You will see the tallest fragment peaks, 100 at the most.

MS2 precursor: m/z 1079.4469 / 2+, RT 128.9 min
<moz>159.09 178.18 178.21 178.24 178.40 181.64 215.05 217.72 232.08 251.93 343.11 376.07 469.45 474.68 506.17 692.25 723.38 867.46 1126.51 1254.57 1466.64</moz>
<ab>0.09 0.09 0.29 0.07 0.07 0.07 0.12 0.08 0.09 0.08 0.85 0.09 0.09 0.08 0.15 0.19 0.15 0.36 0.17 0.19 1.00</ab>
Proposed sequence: C(+39.99)AQYWPDQGC(+57.02)WTYGNIR
P(correct): 40%
Peak annotations:
* 159.09 = Imm-W
* 215.05 = b2
* 343.11 = b3
* 506.17 = b4
* 692.25 = b5
* 723.38 = y6
* 1126.51 = y9
* 1254.57 = y10
* 1466.64 = y12

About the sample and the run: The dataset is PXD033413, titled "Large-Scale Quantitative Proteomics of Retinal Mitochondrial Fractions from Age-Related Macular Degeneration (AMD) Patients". Species: Homo sapiens. Sample details: material: retinal pigment epithelium, organelle-enriched fraction; clinical group: early AMD (Minnesota Grading System stage 2). The protein sample was treated with trypsin for digestion. Which instrument? Orbitrap Fusion Lumos.